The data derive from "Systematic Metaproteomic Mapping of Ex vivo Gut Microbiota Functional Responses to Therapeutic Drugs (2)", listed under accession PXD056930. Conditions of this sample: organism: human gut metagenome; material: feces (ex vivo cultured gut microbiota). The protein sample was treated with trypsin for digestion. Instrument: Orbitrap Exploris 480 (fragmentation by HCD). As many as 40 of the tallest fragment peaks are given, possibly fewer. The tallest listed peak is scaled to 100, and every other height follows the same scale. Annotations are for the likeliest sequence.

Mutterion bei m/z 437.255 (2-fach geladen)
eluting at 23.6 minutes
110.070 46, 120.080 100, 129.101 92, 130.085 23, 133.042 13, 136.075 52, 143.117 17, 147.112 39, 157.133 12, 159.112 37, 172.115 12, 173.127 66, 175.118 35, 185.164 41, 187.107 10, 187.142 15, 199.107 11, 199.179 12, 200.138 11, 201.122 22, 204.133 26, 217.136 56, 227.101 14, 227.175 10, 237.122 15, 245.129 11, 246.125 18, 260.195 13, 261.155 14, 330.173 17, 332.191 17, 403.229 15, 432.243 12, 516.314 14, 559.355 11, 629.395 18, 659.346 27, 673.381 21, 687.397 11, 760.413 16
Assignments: 147.11 y_1 +K | 204.13 y_2 +G | 261.16 y_3 +G | 332.19 y_4 +A | 673.38 y_7 +DLI | 760.41 y_8 +S | 201.12 b_2 +IS | 129.10 y_1-H2O | 130.09 y_1-NH3 | 187.11 y_2-NH3 | 173.13 a_2
Likeliest peptide: ISDLIAGGK
How sure: probable
Competing matches: LSLQVEGK (outside chance)
The evidence is split between these peptides.
Mods: none; Calculated mass: 872.4967 Da; Bond coverage: 6 of 8; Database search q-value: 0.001; Stretches of unproven order: D3-I5